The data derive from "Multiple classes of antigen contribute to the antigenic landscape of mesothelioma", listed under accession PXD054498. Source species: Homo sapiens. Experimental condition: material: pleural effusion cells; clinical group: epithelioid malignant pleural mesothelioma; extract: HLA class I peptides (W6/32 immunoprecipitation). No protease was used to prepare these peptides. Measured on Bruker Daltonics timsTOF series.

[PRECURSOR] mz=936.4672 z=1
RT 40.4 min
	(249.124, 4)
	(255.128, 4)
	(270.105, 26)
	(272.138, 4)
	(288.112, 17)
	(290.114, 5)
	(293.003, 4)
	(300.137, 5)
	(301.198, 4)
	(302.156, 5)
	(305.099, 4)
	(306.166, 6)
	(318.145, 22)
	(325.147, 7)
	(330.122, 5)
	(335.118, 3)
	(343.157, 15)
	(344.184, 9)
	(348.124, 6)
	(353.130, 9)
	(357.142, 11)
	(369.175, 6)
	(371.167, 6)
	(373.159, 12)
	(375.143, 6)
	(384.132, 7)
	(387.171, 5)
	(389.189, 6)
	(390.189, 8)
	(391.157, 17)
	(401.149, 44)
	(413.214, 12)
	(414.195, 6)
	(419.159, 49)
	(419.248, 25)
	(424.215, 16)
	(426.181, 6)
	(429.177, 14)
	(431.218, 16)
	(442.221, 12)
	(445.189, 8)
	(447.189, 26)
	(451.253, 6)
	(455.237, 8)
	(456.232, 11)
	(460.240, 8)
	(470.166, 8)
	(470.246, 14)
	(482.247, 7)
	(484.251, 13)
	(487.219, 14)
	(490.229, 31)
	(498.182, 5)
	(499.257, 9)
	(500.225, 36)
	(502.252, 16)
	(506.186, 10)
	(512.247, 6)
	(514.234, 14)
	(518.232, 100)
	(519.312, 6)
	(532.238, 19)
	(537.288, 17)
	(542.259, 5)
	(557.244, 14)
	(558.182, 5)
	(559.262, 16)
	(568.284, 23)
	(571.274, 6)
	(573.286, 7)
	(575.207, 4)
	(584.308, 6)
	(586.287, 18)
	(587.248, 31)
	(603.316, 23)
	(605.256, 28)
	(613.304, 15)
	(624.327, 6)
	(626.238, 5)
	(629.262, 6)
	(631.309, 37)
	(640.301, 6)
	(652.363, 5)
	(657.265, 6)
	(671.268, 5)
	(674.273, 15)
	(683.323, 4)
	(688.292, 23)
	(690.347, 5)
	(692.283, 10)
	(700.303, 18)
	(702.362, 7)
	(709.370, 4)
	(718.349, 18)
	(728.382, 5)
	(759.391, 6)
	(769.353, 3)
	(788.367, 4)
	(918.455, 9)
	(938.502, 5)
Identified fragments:
y3 +SSL: 306.166
y4 +L: 419.248
b3 +AES: 288.112
b4 +M: 419.159
b5 +V: 518.232
b6 +L: 631.309
b7 +S: 718.349
b4-H2O: 401.149
b5-H2O: 500.225
b6-H2O: 613.304
a5: 490.229
a6: 603.316
a7: 690.347
parent-H2O: 918.455
internal SMV-H2O: 300.137
internal SMV: 318.145
internal ESM: 348.124
internal ESMV: 447.189
Interpretation: AESMVLSSL
Confidence: 98%
Not ruled out: n/a
Molecular formula: C39H69N9O15S | Mass error: -3.7 ppm | Explained intensity: 38% | Protein match: DnaJ homolog subfamily C member 13 (DNAJC13, O75165) | Residues: 1811-1819 | Species: Homo sapiens | Neutral mass: 935.460 Da | Stretches of unproven order: A1-S3, S8-L9